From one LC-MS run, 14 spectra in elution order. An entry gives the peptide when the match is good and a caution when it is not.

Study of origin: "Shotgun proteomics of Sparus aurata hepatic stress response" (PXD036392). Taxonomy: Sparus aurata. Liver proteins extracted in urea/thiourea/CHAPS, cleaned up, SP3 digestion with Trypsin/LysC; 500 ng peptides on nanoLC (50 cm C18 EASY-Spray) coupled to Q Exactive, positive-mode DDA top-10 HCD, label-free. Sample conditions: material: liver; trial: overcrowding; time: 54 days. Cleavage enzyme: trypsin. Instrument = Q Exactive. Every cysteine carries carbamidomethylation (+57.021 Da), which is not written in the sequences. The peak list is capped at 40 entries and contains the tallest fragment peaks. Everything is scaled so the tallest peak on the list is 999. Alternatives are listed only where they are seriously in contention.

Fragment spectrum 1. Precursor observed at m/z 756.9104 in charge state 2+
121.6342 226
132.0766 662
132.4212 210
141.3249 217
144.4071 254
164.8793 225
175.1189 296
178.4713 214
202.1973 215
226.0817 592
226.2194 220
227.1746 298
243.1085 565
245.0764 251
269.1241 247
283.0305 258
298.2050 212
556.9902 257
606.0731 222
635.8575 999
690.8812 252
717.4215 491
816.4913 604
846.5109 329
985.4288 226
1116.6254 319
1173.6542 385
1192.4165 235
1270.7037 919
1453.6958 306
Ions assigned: 175.1189 y1 +R; 717.4215 y6; 816.4913 y7 +V; 1116.6254 y11; 1173.6542 y12 +G; 1270.7037 y13 +P; 635.8575 y13(2+); 243.1085 b2 +NQ; 690.8812 y14-H2O(2+); 226.0817 b2-NH3; 269.1241 int. PGGG
Candidate: NQPGGGSVVTTQVIR (highly likely, 90%)
Intensity explained: 53% | Measured neutral mass: 1511.806 Da

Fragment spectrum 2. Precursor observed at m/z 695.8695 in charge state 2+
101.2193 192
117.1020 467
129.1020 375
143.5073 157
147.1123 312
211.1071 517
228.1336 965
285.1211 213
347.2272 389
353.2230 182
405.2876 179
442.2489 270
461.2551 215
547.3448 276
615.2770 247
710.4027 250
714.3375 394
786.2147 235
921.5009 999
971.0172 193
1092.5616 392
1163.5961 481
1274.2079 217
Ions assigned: 147.1123 y1 +K; 347.2272 y3 +SL; 547.3448 y5 +TV; 710.4027 y6 +Y; 921.5009 y8 +PN; 461.2551 y8(2+); 1092.5616 y10 +GN; 1163.5961 y11 +A; 228.1336 b2 +VQ; 129.1020 y1-H2O; 211.1071 b2-NH3
Candidate: VQAGNPNYTVSLK (almost certain, 99%)
Intensity explained: 64% | Source protein: AP complex subunit beta (AP1B1, A0A671V489) | Measured neutral mass: 1389.724 Da

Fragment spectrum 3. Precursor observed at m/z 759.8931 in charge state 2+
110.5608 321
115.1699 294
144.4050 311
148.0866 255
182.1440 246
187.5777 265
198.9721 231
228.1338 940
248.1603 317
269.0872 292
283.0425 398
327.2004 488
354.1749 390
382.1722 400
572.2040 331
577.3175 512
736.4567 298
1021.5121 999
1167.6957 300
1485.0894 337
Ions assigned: 248.1603 y2 +TK; 577.3175 y5 +TID; 1021.5121 y9; 228.1338 b3 +GGL; 327.2004 b4 +V
Candidate: GGLVGNPAEFTIDTK (highly likely, 90%)
Intensity explained: 41% | Source protein: Filamin B (FLNB, A0A671XTP3) | Measured neutral mass: 1517.772 Da

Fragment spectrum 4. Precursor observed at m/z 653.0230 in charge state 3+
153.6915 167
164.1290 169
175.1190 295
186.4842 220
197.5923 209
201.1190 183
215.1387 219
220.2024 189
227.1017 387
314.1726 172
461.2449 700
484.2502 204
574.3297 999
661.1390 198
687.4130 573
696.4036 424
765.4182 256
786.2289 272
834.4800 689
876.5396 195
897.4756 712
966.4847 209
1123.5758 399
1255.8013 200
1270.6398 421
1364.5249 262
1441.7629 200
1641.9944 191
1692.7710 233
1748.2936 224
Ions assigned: 175.1190 y1 +R; 461.2449 y5; 574.3297 y6 +L; 687.4130 y7 +I; 834.4800 y8 +F; 484.2502 b4; 696.4036 b6 +LV; 897.4756 b8 +SN; 1123.5758 b10 +PE; 1270.6398 b11 +F; 765.4182 b7-H2O; 227.1017 int. PE
Candidate: RPTELVSNPEFILGGATR (highly likely, 90%)
Intensity explained: 62% | Measured neutral mass: 1956.047 Da

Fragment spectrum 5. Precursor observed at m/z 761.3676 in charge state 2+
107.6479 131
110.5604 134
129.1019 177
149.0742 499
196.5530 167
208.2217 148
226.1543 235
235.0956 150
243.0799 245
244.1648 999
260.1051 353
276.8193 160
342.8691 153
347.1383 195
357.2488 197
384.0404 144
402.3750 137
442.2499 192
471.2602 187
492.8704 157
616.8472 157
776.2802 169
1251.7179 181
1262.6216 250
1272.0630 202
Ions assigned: 244.1648 y2 +PK; 357.2488 y3 +I; 1262.6216 y11; 260.1051 b2 +MQ; 347.1383 b3 +S; 129.1019 y1-H2O; 226.1543 y2-H2O; 243.0799 b2-NH3; 471.2602 int. M[+15.9949]LIP
Candidate: MQSNSDLEM[+15.9949]LIPK (highly likely, 90%)
Intensity explained: 50% | Source protein: glutathione transferase (gstt1a, A0A671X715) | Measured neutral mass: 1520.721 Da

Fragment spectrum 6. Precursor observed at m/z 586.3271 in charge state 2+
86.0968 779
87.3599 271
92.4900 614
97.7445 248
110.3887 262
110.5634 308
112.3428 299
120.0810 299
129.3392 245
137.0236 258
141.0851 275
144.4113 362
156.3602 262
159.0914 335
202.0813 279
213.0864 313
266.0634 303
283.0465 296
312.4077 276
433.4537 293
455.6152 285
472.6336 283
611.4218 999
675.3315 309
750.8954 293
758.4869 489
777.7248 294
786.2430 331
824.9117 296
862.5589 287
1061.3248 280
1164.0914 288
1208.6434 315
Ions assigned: 611.4218 y5; 758.4869 y6 +F; 202.0813 b2 +SN; 86.0968 imm(L/I); 120.0810 imm(F)
Candidate: SNPDFPILIR (highly likely, 90%)
Intensity explained: 25% | Source protein: NADH dehydrogenase [ubiquinone] 1 alpha subcomplex subunit 2 (NDUFA2, A0A0F6MWY8) | Measured neutral mass: 1170.640 Da

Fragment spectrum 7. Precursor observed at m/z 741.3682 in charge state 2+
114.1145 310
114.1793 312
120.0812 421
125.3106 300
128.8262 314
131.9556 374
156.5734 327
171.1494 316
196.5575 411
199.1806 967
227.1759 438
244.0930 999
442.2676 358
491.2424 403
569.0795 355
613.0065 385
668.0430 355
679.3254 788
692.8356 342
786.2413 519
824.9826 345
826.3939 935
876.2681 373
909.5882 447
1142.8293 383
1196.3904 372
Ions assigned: 491.2424 y4; 679.3254 y6 +TS; 826.3939 y7 +F; 227.1759 b2 +LL; 199.1806 a2; 120.0812 imm(F)
Candidate: LLDQWFTSTQDK (highly likely, 90%)
Intensity explained: 33% | Source protein: Jagunal homolog 1b (JAGN1, A0A671YXP9) | Measured neutral mass: 1480.722 Da

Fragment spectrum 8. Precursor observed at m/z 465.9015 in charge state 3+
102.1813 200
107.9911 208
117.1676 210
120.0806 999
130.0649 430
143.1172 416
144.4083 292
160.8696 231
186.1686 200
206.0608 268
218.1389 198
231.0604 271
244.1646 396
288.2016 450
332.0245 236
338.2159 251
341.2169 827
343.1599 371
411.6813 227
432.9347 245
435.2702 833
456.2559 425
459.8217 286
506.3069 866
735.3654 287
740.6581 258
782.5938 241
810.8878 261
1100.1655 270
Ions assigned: 288.2016 y2 +IR; 435.2702 y3 +F; 218.1389 y3(2+); 506.3069 y4 +A; 343.1599 b3 +LND; 120.0806 imm(F)
Candidate: LNDFVDDAAFIR (highly likely, 90%)
Intensity explained: 35% | Source protein: Alpha-1,4 glucan phosphorylase (PYGL, A0A671WE08) | Measured neutral mass: 1394.683 Da

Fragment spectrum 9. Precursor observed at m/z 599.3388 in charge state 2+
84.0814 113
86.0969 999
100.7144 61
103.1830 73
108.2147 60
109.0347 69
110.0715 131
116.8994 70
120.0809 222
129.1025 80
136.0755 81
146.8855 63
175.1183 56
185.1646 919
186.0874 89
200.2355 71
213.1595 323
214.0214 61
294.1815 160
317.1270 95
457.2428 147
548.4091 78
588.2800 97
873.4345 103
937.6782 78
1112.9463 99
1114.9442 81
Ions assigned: 294.1815 y2 +FK; 457.2428 y3 +Y; 588.2800 y4 +M; 213.1595 b2 +LV; 129.1025 y1-H2O; 185.1646 a2; 186.0874 int. NA; 317.1270 int. NAM; 84.0814 imm(K-NH3); 86.0969 imm(L/I); 120.0809 imm(F); 136.0755 imm(Y)
Candidate: LVLVNAMYFK (highly likely, 90%)
Intensity explained: 74% | Source protein: Serpin B6 (LOC115569725, A0A671Z2S5) | Measured neutral mass: 1196.663 Da

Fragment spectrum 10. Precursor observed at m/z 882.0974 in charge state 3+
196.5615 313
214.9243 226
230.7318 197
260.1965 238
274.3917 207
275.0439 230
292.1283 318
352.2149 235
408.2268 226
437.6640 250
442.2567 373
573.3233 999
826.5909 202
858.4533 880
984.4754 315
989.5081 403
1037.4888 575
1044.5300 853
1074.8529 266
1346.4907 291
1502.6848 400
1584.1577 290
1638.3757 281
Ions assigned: 260.1965 y2 +LK; 573.3233 y5 +PTD; 858.4533 y8 +GVE; 1044.5300 y9 +W; 1037.4888 b9
Candidate: FSSDRTITEYATEVWGVEPTDLK (about even, 60%)
Measured neutral mass: 2643.270 Da

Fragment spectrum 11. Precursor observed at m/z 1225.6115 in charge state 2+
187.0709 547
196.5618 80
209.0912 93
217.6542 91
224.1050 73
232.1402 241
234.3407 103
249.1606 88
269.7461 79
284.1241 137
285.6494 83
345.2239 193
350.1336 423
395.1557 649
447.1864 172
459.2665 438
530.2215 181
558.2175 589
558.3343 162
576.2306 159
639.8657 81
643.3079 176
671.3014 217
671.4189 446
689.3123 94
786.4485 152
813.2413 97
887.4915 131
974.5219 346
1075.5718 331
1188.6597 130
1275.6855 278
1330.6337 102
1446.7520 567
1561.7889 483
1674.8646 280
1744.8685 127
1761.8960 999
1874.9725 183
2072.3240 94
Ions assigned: 232.1402 y2 +GR; 345.2239 y3 +L; 459.2665 y4 +N; 558.3343 y5 +V; 671.4189 y6 +L; 786.4485 y7 +D; 887.4915 y8 +T; 974.5219 y9 +S; 1075.5718 y10 +T; 1188.6597 y11 +L; 1275.6855 y12 +S; 1446.7520 y14 +GN; 1561.7889 y15 +D; 1674.8646 y16 +L; 1761.8960 y17 +S; 1874.9725 y18 +I; 284.1241 b3 +EPG; 576.2306 b5 +EY; 689.3123 b6 +I; 1744.8685 y17-NH3; 209.0912 b2-H2O; 395.1557 b4-H2O; 558.2175 b5-H2O; 671.3014 b6-H2O; 187.0709 int. GE; 350.1336 int. GEY; 447.1864 int. PGEY
Candidate: EPGEYISLDGNSLTSTDLVNLGR (almost certain, 99%)
Intensity explained: 87% | Source protein: Histidine ammonia-lyase (HAL, A0A671U271) | Measured neutral mass: 2449.208 Da

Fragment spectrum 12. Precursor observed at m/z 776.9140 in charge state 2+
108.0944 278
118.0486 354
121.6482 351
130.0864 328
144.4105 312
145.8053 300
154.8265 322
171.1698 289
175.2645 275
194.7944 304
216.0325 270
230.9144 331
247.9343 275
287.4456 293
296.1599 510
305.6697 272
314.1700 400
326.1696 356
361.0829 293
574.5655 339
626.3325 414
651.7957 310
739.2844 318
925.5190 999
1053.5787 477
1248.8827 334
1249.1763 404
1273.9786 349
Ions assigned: 626.3325 y5; 925.5190 y8 +SVL; 1053.5787 y9 +Q; 314.1700 b3 +[+42.0106]-ASL; 296.1599 b3-H2O
Candidate: [+42.0106]-ASLWQSVLSVHQR (highly likely, 90%)
Intensity explained: 28% | Source protein: Elongation of very long chain fatty acids protein (ELOVL4, A0A023I9C3) | Measured neutral mass: 1551.813 Da

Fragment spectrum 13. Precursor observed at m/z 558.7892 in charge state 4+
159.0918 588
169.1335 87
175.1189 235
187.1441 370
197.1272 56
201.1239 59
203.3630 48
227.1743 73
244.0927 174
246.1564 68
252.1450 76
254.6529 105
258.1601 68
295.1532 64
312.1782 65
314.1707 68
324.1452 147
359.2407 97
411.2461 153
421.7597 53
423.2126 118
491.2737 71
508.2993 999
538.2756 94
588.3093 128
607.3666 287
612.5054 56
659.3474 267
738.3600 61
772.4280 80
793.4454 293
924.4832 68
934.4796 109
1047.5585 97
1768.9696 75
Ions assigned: 175.1189 y1 +R; 312.1782 y2 +H; 411.2461 y3 +V; 508.2993 y4 +P; 254.6529 y4(2+); 607.3666 y5 +V; 793.4454 y6 +W; 924.4832 y7 +M; 538.2756 b4; 295.1532 y2-NH3; 491.2737 y4-NH3; 197.1272 b2-H2O; 934.4796 b8-H2O; 1047.5585 b9-H2O; 187.1441 a2; 201.1239 int. SI; 244.0927 int. DQ; 324.1452 int. WH; 423.2126 int. WHV; 159.0918 imm(W)
Candidate: TLWHVLDSIDQMWVPVHR (highly likely, 90%)
Intensity explained: 76% | Source protein: Phosphoglycerate mutase (LOC115596456, A0A671YQM0) | Measured neutral mass: 2231.128 Da

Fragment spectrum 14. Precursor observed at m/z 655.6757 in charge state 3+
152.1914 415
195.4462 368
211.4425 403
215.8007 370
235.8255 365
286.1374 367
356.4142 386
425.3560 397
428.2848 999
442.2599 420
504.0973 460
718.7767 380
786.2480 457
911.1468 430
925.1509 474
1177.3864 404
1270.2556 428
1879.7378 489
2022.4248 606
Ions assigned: 428.2848 y4; 286.1374 b3 +DGL
Candidate: DGLTEMLGDLMFTIPAIK (about even, 60%)
Measured neutral mass: 1964.005 Da